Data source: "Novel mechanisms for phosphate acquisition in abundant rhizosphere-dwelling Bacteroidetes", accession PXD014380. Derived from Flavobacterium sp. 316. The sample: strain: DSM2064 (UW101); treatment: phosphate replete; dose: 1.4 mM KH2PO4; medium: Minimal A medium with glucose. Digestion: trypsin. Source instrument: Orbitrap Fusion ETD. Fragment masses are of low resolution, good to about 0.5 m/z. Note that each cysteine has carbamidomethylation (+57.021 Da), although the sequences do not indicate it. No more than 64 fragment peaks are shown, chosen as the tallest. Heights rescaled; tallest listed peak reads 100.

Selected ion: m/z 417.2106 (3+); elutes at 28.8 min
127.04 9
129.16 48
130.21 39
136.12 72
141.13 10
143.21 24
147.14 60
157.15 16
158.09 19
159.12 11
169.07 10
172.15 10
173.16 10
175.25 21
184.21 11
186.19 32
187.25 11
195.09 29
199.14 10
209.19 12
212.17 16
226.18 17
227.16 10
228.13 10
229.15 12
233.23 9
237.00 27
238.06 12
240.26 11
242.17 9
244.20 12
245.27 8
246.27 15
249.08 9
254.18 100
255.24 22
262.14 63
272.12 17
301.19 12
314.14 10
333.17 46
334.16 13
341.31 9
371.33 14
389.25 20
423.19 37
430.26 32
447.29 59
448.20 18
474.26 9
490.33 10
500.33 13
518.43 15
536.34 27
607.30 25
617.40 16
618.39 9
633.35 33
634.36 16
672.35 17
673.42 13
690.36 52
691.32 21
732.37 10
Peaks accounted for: 254.18 = b(2), 136.12 = immonium Y, 262.14 = y(2), 147.14 = y(1), 447.29 = y(4), 690.36 = b(6), 129.16 = a(1) or y(1)-H2O, 333.17 = y(3), 633.35 = b(5), 430.26 = y(4)-NH3, 691.32 = b(6) M+1, 389.25 = a(3), 448.20 = y(4) M+1, 226.18 = a(2), 672.35 = b(6)-H2O, 617.40 = y(6), 634.36 = b(5) M+1, 500.33 = b(4)-H2O, 209.19 = b(3) 2+, 244.20 = y(2)-H2O, 732.37 = y(7)
Leading candidate: RPYTDGLNADK
Est. probability: 99%
Other possibilities: none in contention
Formula: C53H84N16O19; Monoisotopic mass: 1248.6099 Da; Matched intensity: 53%; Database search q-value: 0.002